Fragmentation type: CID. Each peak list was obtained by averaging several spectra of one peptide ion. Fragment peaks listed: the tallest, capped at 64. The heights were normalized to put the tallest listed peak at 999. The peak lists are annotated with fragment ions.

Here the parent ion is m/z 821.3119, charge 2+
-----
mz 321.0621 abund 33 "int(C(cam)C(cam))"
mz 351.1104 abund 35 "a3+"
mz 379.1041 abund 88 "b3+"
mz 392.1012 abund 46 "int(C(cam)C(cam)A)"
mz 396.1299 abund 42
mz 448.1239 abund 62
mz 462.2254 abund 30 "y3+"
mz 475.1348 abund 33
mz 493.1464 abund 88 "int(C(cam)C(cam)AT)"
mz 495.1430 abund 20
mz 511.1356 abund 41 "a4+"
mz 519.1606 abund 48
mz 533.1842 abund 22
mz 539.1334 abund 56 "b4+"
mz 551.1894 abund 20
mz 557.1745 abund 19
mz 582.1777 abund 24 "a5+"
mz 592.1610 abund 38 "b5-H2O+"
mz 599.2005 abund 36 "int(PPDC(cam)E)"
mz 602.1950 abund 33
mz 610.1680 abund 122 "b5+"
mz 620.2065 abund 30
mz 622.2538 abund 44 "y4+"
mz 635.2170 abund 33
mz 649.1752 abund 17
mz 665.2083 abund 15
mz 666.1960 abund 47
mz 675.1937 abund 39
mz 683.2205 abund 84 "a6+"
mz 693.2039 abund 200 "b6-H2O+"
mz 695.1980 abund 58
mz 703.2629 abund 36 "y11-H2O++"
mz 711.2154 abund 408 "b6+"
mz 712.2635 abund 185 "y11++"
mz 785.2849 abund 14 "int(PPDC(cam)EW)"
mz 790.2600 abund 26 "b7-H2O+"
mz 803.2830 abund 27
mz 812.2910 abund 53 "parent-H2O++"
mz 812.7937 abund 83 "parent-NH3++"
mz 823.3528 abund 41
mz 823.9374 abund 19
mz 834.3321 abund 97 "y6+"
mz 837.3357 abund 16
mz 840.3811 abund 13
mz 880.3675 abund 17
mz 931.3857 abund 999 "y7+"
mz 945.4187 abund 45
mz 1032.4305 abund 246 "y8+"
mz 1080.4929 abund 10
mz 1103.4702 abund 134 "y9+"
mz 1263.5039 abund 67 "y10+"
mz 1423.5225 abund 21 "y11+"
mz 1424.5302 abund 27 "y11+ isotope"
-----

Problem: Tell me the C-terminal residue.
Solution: Lysine, written K.

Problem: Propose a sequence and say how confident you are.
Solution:
  SMC(cam)C(cam)ATPPDC(cam)EWK [99%]

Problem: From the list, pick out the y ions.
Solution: y3, y4, y6, y7, y8, y9, y10 and y11.

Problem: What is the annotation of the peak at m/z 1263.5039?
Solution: Peak at m/z 1263.5039, assigned y10+: the last 10 residues (CATPPDCEWK), charge 1+.

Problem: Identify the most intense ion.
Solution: m/z: 931.3857 | Ion: y7+ | Description: the last 7 residues (PPDCEWK), charge 1+

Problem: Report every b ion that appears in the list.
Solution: b3, b4, b5 and b6.